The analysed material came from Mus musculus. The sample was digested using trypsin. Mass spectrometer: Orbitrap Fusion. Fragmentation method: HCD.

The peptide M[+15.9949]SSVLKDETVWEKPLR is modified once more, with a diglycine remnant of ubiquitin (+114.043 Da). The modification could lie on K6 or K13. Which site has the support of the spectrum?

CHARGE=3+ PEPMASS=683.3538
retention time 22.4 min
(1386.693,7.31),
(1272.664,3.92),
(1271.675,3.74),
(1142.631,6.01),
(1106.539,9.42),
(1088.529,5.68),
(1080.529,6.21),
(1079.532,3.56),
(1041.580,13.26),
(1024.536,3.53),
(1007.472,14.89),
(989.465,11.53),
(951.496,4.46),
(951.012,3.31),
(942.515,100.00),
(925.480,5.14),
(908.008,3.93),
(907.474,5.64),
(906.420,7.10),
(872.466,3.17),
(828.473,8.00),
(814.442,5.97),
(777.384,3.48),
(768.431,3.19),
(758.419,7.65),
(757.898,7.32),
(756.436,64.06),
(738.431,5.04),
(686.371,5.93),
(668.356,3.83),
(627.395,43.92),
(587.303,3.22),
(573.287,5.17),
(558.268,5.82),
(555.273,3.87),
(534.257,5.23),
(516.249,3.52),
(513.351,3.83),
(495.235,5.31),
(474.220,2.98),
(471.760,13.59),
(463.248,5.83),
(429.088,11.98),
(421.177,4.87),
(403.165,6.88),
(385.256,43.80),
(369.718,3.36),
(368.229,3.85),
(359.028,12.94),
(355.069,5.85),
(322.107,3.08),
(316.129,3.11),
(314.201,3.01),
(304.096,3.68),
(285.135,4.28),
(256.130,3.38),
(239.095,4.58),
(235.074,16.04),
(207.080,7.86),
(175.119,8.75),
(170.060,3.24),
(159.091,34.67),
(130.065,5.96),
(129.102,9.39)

The site is K13, that is, M[+15.9949]SSVLKDETVWEK[+114.0429]PLR. When tested against y4 at 627.395, y5 at 756.436 and b9 at 1007.472, the placement at K13 holds and the placement at K6 does not.

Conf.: secure
Fragment assignments: 942.515 y6; 756.436 y5; 627.395 y4; 385.256 y3; 159.091 immonium W; 235.074 b2; 1007.472 b9; 471.760 y6++; 1041.580 y7; 989.465 b9-H2O; 1106.539 b10; 175.119 y1; 207.080 a2; 757.898 y11++; 1386.693 y10; 906.420 b8; 403.165 b4-H2O; 1142.631 y8; 814.442 y12++; 463.248 y6-NH3++; 558.268 internal WEK[+114.0429]; 1088.529 b10-H2O; 495.235 b9-H2O++; 534.257 b5; 925.480 y6-NH3; 738.431 y5-H2O; 421.177 b4; 368.229 y3-NH3; 1271.675 y9; 304.096 b3-H2O; 516.249 b5-H2O; 777.384 b7; 369.718 y5-H2O++; 951.012 y15++; 316.129 internal WE; 322.107 b3; 314.201 y4++; 474.220 internal KDET